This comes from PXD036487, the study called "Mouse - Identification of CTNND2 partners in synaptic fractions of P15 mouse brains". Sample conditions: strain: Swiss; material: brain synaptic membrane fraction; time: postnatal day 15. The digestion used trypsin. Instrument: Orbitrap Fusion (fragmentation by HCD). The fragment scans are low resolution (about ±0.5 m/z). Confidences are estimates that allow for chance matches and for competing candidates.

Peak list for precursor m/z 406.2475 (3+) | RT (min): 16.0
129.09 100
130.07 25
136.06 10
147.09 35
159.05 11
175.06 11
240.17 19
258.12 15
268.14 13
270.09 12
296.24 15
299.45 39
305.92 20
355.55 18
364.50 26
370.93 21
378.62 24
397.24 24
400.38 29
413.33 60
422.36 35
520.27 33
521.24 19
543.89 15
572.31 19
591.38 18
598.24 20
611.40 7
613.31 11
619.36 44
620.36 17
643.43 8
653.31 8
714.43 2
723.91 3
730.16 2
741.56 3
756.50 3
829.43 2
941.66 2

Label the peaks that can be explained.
{"129.09": "y(1)-H2O", "413.33": "b(7)-H2O(2+)", "619.36": "b(5)", "299.45": "y(5)(2+)", "422.36": "b(7)(2+)", "147.09": "y(1)", "520.27": "b(4)", "400.38": "precursor-H2O(3+)", "378.62": "b(6)(2+)", "598.24": "y(5)", "620.36": "b(5) 13C", "258.12": "y(2)-NH3", "270.09": "b(2)", "136.06": "b(2)(2+)", "756.50": "b(6)"}

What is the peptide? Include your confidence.
1) IRHLVHSVQK (prob. 95%)

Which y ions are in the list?
y1 and y5.

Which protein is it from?
Disks large-associated protein 1 (Dlgap1, Q9D415), residues 138 to 147 (shared; other genes: 2).

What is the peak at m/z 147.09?
The ion y(1) gives the peak at m/z 147.09; it corresponds to the last residue (K), charge 1+.

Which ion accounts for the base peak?
The peak at m/z 129.09 is the ion y(1)-H2O, which here means the last residue (K), charge 1+ after loss of water.